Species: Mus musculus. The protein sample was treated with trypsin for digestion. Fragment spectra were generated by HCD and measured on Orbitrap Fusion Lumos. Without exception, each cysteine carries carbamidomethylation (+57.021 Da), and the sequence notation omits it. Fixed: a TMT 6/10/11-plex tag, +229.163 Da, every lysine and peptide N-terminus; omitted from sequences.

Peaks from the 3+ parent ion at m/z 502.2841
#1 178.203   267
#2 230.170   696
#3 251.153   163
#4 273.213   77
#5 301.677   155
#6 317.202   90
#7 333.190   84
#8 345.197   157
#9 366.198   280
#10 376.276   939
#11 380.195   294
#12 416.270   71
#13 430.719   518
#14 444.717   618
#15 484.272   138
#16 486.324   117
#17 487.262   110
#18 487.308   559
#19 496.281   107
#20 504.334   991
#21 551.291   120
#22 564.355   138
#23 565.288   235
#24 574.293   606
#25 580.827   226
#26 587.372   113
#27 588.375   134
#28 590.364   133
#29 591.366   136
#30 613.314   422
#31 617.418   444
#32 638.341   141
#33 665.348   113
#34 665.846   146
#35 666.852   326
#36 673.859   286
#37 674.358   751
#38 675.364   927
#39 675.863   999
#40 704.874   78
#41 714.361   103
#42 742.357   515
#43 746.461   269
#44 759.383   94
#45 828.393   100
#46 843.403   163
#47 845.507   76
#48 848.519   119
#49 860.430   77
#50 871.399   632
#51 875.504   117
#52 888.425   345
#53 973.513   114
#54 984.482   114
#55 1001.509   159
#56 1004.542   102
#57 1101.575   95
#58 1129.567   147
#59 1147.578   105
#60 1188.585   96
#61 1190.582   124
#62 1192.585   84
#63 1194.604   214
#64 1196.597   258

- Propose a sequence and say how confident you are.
  DREEEIQK [very strong]

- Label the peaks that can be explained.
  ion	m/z
y2	504.334
y1	376.276
tag ion	230.170
b5-NH3	871.399
b5++	444.717
y2-NH3	487.308
b4-NH3	742.357
y3	617.418
b3-NH3	613.314
b5	888.425
b4++	380.195
y4	746.461
b7++	565.288
y7++	580.827
b2++	251.153
b6	1001.509
b1	345.197
b7	1129.567
b2-NH3	484.272
y5	875.504
y2-H2O	486.324
b6-NH3	984.482
a6	973.513
parent-H2O+++	496.281
y6	1004.542
a7	1101.575
b4	759.383
a1	317.202
a5	860.430

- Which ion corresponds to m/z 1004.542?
  m/z 1004.542 represents y6, namely the last 6 residues (EEEIQK), charge 1+.

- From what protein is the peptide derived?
  Golgin subfamily A member 5 (Golga5, Q9QYE6), residues 560 to 567.

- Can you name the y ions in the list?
  y1, y2, y3, y4, y5, y6 and y7.

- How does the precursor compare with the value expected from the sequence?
  The deviation from the calculated m/z of 502.2839 is +0.4 ppm.